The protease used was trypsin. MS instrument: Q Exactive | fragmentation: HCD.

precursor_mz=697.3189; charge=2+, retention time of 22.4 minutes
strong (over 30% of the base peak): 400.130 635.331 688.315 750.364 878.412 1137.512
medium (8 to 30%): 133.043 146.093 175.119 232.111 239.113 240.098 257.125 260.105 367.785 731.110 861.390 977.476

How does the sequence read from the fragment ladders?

The precursor ion (m/z 697.3189, charge 2+) has a neutral mass of 1392.623 Da.

y series | from C-terminus | start H2O + H+ (19.018):
y1 175.119: +156.101 = R
y ion 635.331: +460.212 = residues left unassigned
y ion 750.364: +115.033 = D
y ion 878.412: +128.048 = Q
y ion 977.476: +99.064 = V
y ion 1137.512: +160.036 = C(+57.02)
From the last y ion to the whole peptide (MH+): 256.12 = a mass that would fit Q + Q

Sequence with mass gaps: <256.12>C[+57.0215]VQD<460.212>R.

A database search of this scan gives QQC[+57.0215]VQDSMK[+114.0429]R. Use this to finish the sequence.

256.12 = QQ (calculated 256.117)
460.212 = SMK[+114.0429] (calculated 460.210)
The peptide's calculated mass is 1392.624 Da.

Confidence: confident
Marked peaks:
- y1 +R, 175.119
- y4 +SMK[+114.0429], 635.331
- y5 +D, 750.364
- y6 +Q, 878.412
- y7 +V, 977.476
- y8 +C[+57.0215], 1137.512
- b2 +QQ, 257.125
- y6-NH3, 861.390
- b2-H2O, 239.113
- b2-NH3, 240.098
- b3-NH3, 400.130
- parent-H2O++, 688.315
- int C[+57.0215]V-CO, 232.111
- int C[+57.0215]V, 260.105
- Imm-C(cam), 133.043